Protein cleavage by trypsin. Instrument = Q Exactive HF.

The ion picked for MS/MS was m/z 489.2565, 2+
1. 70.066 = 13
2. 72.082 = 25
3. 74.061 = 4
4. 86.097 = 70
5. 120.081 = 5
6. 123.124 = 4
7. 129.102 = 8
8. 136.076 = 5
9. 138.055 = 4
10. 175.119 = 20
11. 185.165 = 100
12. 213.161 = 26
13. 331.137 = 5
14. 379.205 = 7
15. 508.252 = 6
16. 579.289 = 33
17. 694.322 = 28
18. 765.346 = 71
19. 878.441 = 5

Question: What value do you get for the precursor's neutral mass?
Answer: The neutral mass is 976.498 Da, from (m/z − 1.00728) × 2.

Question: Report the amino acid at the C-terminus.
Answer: R = arginine.

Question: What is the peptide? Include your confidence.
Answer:
#1 VIAN(deam)AEGFR, probability 99%

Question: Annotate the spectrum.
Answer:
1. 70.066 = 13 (?)
2. 72.082 = 25 (imm(V))
3. 74.061 = 4 (?)
4. 86.097 = 70 (imm(L/I))
5. 120.081 = 5 (imm(F))
6. 123.124 = 4 (?)
7. 129.102 = 8 (?)
8. 136.076 = 5 (?)
9. 138.055 = 4 (?)
10. 175.119 = 20 (y1)
11. 185.165 = 100 (a2)
12. 213.161 = 26 (b2)
13. 331.137 = 5 (?)
14. 379.205 = 7 (y3)
15. 508.252 = 6 (y4)
16. 579.289 = 33 (y5)
17. 694.322 = 28 (y6)
18. 765.346 = 71 (y7)
19. 878.441 = 5 (y8)

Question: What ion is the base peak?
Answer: m/z: 185.165 | Ion: a2 | Description: the first 2 residues (VI), charge 1+, minus CO

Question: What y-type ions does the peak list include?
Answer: y1, y3, y4, y5, y6, y7 and y8.

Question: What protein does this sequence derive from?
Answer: Chaperone protein DnaK (dnaK, A0A4Y3QNS4, Microbacterium testaceum), residues 26 to 34 (shared; other genes: 2).

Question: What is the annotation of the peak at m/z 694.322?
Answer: m/z 694.322 is due to y6, that is, the last 6 residues (NAEGFR), charge 1+.